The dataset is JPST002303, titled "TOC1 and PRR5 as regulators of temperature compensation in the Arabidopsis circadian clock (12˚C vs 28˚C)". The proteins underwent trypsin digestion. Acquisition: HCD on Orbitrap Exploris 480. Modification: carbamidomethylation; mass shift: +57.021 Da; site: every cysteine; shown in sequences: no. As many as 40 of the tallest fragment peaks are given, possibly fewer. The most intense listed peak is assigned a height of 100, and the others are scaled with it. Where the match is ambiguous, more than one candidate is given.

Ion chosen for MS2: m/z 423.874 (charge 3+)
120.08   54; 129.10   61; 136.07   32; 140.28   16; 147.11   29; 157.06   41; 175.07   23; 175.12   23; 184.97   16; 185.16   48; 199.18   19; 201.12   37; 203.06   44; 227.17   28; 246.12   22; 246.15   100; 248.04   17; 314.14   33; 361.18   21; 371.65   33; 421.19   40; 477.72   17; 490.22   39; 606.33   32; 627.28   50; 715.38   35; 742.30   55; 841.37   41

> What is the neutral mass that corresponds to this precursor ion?
M = (m/z − 1.00728) × 3 = 1268.600 Da.

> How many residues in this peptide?
Residues: 11.

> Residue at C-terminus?
Arginine [R].

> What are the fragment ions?
y2 246.15 | y6 742.30 | y5 627.28 | b2 203.06 | y7 841.37 | y7^2+ 421.19 | y4 490.22 | y5^2+ 314.14 | y6^2+ 371.65 | internal IL 227.17 | a2 175.07 | y1 175.12 | y3 361.18 | internal IL-28 199.18 | y8^2+ 477.72

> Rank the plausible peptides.
  SDILVDHEDAR, probability 99%

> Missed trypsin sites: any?
Zero missed sites.

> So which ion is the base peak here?
The peak at m/z 246.15 is the ion y2, which here means the last 2 residues (AR), charge 1+.

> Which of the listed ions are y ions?
y1, y2, y3, y4, y5, y6, y7 and y8.

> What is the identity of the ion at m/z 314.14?
Peak m/z 314.14 -> y5^2+: the last 5 residues (HEDAR), charge 2+.